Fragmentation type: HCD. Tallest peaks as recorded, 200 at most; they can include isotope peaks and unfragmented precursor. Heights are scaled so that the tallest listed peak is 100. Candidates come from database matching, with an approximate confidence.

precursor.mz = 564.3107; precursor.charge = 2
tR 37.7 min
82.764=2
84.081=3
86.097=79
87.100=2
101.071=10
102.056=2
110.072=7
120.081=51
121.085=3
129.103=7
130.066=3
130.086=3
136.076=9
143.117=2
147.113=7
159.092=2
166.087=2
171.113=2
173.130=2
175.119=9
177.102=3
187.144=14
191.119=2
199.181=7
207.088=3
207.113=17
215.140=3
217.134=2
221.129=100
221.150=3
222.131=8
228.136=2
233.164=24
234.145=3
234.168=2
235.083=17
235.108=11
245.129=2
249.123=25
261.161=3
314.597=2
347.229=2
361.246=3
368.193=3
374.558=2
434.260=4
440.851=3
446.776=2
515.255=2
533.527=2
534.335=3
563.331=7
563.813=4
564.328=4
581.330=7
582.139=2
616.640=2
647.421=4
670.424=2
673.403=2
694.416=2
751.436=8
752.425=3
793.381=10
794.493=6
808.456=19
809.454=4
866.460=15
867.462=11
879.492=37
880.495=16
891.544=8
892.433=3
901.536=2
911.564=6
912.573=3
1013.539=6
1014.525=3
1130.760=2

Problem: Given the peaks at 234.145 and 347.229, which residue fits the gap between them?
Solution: Difference 113.084, in line with leucine or isoleucine (L/I) (residue mass 113.084).

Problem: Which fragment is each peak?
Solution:
147.113  y1 +K
234.145  y2 +S
347.229  y3 +I
434.260  y4 +S
581.330  y5 +F
694.416  y6 +L
751.436  y7 +G
808.456  y8 +G
879.492  y9 +A
249.123  b2 +TF
129.103  y1-H2O
130.086  y1-NH3
221.129  a2
143.117  int GL-CO
171.113  int GL
207.113  int FS-CO
228.136  int GGL
233.164  int LF-CO
235.108  int FS
261.161  int LF
84.081  immonium K-NH3
86.097  immonium L/I
120.081  immonium F
87.100  immonium L/I isotope
121.085  immonium F isotope
222.131  a2 isotope
234.168  int LF-CO isotope
809.454  y8 isotope
880.495  y9 isotope

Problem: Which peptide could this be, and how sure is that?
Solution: {"TFAGGLFSISK": "99%"}